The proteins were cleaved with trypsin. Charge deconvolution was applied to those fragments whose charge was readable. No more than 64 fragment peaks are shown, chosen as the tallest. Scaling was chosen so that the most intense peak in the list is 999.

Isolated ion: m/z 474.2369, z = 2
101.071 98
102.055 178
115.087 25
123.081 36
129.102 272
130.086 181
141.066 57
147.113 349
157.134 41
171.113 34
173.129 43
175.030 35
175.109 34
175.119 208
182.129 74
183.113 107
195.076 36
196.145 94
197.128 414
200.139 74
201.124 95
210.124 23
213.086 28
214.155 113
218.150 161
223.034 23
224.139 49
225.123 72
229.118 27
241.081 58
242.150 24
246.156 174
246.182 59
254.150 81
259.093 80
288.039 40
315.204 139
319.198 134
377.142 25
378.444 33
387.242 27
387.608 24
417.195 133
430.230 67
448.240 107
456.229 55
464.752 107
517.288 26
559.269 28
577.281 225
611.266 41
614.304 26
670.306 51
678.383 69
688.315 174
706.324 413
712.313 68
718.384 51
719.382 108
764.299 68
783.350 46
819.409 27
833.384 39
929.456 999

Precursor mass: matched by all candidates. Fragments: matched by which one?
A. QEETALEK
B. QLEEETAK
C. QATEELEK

QLEEETAK (B).

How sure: firm
Ions assigned: 706.324: y6; 147.113: y1; 129.102: y1-H2O; 577.281: y5; 130.086: y1-NH3; 102.055: immonium E; 688.315: y6-H2O; 218.150: y2; 319.198: y3; 214.155: a2; 448.240: y4; 101.071: a1; 201.124: y2-NH3; 200.139: y2-H2O; 225.123: b2-NH3; 712.313: b6-H2O; 430.230: y4-H2O; 224.139: b2-H2O; 783.350: b7-H2O; 611.266: b5-H2O; 559.269: y5-H2O; 819.409: y7; 242.150: b2